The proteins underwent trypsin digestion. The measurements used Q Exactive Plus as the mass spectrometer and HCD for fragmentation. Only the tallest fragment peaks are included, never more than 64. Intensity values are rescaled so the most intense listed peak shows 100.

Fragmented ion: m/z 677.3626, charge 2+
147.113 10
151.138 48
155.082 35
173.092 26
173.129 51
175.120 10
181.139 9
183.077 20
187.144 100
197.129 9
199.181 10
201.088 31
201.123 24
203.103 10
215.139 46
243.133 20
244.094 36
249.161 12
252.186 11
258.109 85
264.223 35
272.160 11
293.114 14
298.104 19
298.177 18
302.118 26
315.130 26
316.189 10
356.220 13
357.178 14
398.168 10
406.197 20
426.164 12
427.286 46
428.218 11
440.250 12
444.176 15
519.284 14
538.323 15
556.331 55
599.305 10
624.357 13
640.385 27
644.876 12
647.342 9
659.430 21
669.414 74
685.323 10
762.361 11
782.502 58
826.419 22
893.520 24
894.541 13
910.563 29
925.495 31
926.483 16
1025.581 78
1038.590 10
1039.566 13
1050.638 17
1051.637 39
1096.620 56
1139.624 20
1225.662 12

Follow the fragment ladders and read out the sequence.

The precursor sits at m/z 677.3626 with charge 2+, so the neutral mass is 1352.711 Da.

From a start of water plus a proton (19.018), the y ions read from the C-terminal end:
y1 151.138: +132.120 = K(+4.03)
y2 264.223: +113.085 = L/I
y3 427.286: +163.063 = Y
y4 556.331: +129.045 = E
y5 669.414: +113.083 = L/I
y6 782.502: +113.088 = L/I
y7 910.563: +128.061 = Q
y8 1025.581: +115.018 = D
y9 1096.620: +71.039 = A
y10 1225.662: +129.042 = E
Final y -> MH+: 128.06 = perhaps Q, or A + G (order unknown)

The b series is read from the N-terminus and starts from a proton (1.007):
b? 258.109: +257.102 = perhaps A + W, or E + Q (order unknown)
b? 444.176: +186.067 = perhaps W, or A + D, or E + G (order unknown)
b? 685.323: +241.147 = perhaps L/I + Q (order unknown)

From these steps alone: (128.06 Da)EADQLLEYLK[Label:2H(4)]. L is written for L/I.

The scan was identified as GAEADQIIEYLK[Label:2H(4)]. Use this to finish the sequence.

Gap 128.06 -> GA (128.059)
The peptide's calculated mass is 1352.713 Da.

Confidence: 0.99
Marked peaks: 151.138 (y1+), 173.092 (internal-AE-CO), 183.077 (internal-AE-H2O), 201.088 (internal-AE), 215.139 (internal-IE-CO), 243.133 (internal-IE), 244.094 (internal-DQ), 258.109 (b3+), 264.223 (y2+), 293.114 (internal-EY), 315.130 (internal-ADQ), 356.220 (internal-IIE), 357.178 (internal-DQI), 406.197 (internal-IEY), 426.164 (b5-H2O+), 427.286 (y3+), 428.218 (internal-ADQI), 444.176 (b5+), 519.284 (internal-IIEY), 538.323 (y4-H2O+), 556.331 (y4+), 669.414 (y5+), 685.323 (b7+), 782.502 (y6+), 893.520 (y7-NH3+), 910.563 (y7+), 1025.581 (y8+), 1096.620 (y9+), 1225.662 (y10+)